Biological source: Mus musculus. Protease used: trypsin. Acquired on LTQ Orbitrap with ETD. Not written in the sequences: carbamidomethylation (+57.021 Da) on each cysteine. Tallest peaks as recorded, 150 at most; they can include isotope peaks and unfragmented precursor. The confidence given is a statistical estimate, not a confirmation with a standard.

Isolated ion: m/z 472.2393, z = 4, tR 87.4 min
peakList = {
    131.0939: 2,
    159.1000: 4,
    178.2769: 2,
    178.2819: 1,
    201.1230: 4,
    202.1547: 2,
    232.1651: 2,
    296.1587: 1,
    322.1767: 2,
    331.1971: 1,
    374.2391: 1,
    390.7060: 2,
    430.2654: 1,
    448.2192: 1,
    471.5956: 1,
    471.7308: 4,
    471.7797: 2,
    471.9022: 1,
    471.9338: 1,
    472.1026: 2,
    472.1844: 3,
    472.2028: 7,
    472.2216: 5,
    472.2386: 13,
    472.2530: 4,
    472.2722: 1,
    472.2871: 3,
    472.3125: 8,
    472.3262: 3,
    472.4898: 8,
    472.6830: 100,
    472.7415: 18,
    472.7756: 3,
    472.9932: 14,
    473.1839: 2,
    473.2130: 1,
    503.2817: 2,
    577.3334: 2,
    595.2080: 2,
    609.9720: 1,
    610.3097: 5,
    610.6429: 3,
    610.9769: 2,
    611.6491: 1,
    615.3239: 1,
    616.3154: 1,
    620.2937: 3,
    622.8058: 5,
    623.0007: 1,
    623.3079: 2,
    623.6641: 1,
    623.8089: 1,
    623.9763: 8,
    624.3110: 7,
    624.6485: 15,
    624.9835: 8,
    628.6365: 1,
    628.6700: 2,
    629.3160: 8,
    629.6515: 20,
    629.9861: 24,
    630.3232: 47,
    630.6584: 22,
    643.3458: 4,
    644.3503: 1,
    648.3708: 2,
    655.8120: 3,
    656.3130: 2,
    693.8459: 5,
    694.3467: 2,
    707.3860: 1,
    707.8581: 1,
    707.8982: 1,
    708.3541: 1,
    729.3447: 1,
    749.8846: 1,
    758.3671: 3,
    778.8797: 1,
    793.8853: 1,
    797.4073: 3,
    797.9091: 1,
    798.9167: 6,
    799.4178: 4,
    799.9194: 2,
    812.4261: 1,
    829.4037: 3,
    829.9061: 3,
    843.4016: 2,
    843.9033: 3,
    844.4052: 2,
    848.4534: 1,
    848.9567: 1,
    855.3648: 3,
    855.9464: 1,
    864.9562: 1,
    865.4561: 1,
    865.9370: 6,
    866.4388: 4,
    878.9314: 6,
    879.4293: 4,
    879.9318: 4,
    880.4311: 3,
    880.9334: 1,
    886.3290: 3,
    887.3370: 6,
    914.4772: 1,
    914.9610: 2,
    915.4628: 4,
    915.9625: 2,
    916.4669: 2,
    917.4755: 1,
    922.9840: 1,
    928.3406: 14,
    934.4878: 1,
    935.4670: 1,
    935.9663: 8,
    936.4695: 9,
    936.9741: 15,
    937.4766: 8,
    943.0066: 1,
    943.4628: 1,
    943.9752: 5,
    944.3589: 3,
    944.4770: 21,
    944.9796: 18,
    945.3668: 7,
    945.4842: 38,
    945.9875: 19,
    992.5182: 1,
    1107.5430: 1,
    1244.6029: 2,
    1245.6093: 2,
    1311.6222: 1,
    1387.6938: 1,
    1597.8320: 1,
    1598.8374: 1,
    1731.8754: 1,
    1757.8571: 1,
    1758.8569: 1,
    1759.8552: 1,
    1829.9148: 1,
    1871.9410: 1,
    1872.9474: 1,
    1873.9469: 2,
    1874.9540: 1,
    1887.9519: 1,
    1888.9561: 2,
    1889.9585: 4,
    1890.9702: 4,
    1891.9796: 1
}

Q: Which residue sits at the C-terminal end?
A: Lysine, K.

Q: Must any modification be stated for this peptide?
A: Negative.

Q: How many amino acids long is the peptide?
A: Number of residues: 16.

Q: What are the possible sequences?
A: IAEVFAAWSDHRPVCK, probability 99%

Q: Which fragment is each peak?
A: p^4+ 472.2386; p^3+ 629.3160; c14^2+ 798.9167; c15^2+ 878.9314; z5 643.3458; c15^2+ iso1 879.4293; c14^2+ iso1 799.4178; c15^2+ iso2 879.9318; z14^2+ iso1 843.9033; z11^2+ 655.8120; c15^2+ iso3 880.4311; c5 577.3334; c11 iso1 1245.6093; c14^2+ iso2 799.9194; z14^2+ 843.4016; z5^2+ 322.1767; z11^2+ iso1 656.3130; z1 131.0939; c2 202.1547; z6^2+ 390.7060; z14^2+ iso2 844.4052; c11 1244.6029; c6 648.3708; z13^2+ 778.8797; c3 331.1971; z7^2+ 448.2192; c10 1107.5430; z12^2+ 729.3447; z5+H 644.3503; z11+H 1311.6222; c4 430.2654; c9 992.5182